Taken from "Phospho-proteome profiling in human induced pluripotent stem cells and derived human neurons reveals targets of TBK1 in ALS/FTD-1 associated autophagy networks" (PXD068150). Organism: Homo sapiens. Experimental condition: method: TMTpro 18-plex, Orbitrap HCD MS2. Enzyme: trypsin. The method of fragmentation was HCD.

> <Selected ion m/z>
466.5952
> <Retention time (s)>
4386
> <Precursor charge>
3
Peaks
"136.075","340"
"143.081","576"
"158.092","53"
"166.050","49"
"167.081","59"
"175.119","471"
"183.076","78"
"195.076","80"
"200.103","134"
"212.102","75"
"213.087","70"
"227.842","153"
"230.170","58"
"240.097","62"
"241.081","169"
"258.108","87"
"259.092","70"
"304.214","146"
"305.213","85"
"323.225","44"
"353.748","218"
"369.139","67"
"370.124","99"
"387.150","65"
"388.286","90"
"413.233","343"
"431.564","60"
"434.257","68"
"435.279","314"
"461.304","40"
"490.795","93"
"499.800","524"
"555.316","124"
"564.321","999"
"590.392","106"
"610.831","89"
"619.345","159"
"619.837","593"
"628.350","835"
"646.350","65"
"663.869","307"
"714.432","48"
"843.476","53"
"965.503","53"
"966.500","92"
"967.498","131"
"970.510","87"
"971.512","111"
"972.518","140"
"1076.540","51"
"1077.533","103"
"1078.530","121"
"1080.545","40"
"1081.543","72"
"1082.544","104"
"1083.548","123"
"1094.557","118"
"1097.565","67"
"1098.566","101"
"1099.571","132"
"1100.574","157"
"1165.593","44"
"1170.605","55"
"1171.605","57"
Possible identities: {"AAQEEYVK(tmtpro)R": "almost certain"}
Mods: a TMTpro tag on K8 | Elemental formula: C55[13C]7H101N15[15N]2O19 | Precursor error: +0.2 ppm | Share of listed intensity explained: 65% | Bonds covered: 8 of 8 | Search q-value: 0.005 | Protein match: Fructose-bisphosphate aldolase A (ALDOA, P04075) | Taxon: Homo sapiens | Observed mass: 1396.764 Da
Peak identities:
175.119: y1
304.214: y2²⁺
353.748: y3²⁺
435.279: y4²⁺
499.800: y5²⁺
564.321: y6²⁺
628.350: y7²⁺
663.869: y8²⁺
143.081: b2
158.092: y1-NH3
590.392: y2-NH3
490.795: y5-H2O²⁺
555.316: y6-H2O²⁺
619.345: y7-H2O²⁺
619.837: y7-NH3²⁺
200.103: AQ internal
240.097: QE-H2O internal
241.081: EE-H2O internal
258.108: QE internal
259.092: EE internal
369.139: QEE-H2O internal
387.150: QEE internal
136.075: immonium Y
305.213: whole tag